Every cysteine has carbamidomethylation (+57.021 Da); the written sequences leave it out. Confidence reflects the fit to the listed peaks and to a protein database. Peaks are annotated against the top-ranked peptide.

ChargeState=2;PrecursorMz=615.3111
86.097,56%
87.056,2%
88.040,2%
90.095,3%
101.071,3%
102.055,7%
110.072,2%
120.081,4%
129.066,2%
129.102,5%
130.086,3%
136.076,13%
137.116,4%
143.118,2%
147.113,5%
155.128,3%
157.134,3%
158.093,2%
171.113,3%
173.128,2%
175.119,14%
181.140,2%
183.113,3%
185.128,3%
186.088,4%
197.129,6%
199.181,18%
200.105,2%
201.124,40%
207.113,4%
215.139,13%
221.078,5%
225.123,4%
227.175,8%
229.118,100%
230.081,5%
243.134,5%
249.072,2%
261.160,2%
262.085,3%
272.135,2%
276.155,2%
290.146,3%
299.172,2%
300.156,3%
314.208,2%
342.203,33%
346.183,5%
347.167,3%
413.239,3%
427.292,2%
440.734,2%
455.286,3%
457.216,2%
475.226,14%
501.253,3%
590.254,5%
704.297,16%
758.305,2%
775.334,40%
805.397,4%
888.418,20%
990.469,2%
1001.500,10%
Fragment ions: y1+ = 175.119, y2+ = 290.146, y3+ = 347.167, y4+ = 475.226, y5+ = 590.254, y6+ = 704.297, y7+ = 775.334, y8+ = 888.418, y9+ = 1001.500, y9++ = 501.253, b2+ = 229.118, b3+ = 342.203, b4+ = 455.286, y1-NH3+ = 158.093, y2-H2O+ = 272.135, y4-H2O+ = 457.216, y7-NH3+ = 758.305, a2+ = 201.124, a3+ = 314.208, a4+ = 427.292, internal LA-CO = 157.134, internal LA = 185.128, internal AN = 186.088, internal IL-CO = 199.181, internal EI-CO = 215.139, internal EI-H2O = 225.123, internal IL = 227.175, internal EI = 243.134, internal LAN = 299.172, Imm-L/I = 86.097, Imm-N = 87.056, Imm-D = 88.040, Imm-Q = 101.071, Imm-E = 102.055
ID: VEILANDQGN(+0.98)R (toss-up) or VEIIANDQGN(+0.98)R (toss-up) or VEILANDQ(+0.98)GNR (long shot)
Measured neutral mass: 1228.608 Da

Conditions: The sample was sourced from Homo sapiens. Recorded for this sample: method: SILAC-SPROX, Q Exactive; silac mixed cell lines: MCF-7 and MDA-MB-231. Proteins were digested with trypsin. The spectra were recorded with HCD fragmentation.